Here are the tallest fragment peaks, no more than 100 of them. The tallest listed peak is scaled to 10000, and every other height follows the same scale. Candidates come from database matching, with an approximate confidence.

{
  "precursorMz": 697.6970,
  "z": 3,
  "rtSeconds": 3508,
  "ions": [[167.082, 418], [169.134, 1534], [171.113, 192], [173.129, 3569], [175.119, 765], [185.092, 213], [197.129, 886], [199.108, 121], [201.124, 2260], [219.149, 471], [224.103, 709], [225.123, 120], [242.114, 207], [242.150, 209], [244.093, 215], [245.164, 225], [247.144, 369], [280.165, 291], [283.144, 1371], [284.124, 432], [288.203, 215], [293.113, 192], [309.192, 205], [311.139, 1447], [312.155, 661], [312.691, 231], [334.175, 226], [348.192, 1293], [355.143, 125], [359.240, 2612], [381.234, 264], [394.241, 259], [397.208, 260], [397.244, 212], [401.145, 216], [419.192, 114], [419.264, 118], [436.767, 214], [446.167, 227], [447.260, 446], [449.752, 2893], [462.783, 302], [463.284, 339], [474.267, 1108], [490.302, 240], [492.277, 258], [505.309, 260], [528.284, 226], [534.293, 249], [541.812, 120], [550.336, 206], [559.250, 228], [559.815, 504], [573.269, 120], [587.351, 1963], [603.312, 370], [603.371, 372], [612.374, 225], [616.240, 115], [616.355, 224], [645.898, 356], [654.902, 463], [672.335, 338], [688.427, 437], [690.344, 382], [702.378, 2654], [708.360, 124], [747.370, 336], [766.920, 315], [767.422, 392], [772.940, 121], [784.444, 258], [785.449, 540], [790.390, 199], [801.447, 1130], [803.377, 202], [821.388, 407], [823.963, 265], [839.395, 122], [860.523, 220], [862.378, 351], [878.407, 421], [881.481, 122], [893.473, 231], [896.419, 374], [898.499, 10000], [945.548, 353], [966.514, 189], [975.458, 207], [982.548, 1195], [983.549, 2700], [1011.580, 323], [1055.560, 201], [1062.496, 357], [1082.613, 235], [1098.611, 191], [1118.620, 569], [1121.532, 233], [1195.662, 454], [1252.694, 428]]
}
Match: (pyro)-QGYNLDSVLPKDEVVYLR - strong
Modifications: cyclisation to pyroglutamate on the N-terminus
Molecular formula: C95H147N23O30
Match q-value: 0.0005
Protein match: Cyanophycin synthetase (cphA, P73833)
Position in protein: 373-390
Observed mass: 2090.069 Da
Stretches of unproven order: Q1-N4, D6-V8, P10-K11, D12-V14, V15-Y16
Marked peaks: {"y(1)": 175.12, "y(2)": 288.20, "y(4)": 550.34, "y(7)": 893.47, "y(9)": 1118.62, "y(9)^2+": 559.82, "y(10)^2+": 616.36, "y(13)^2+": 766.92, "b(4)": 446.17, "b(5)": 559.25, "y(13)^2+ isotope": 767.42}
Apparently also in the isolation window: TVFVSSSMGPSIPVDINALR, 3+, precursor 697.37. Ions: b(2) 201.12, b(3) 348.19, y(3) 359.24, b(4) 447.26, b(5) 534.29, b(7) 708.36, b(8) 839.40, b(9) 896.42

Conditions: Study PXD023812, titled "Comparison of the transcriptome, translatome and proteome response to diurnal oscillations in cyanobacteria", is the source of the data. The specimen is from Synechocystis sp. PCC 6803 substr. GT-I. Bead-beating lysis in 8 M urea/TEAB, DTT/CAA reduction-alkylation, Lys-C then trypsin digestion, C18 Sep-Pak cleanup; nanoLC on 50 cm C18 column, 90 min gradient, Q Exactive HF data-dependent Top 8 acquisition. Proteins were subjected to digestion with trypsin. The mass spectrometer used was Q Exactive HF, with HCD as the fragmentation method.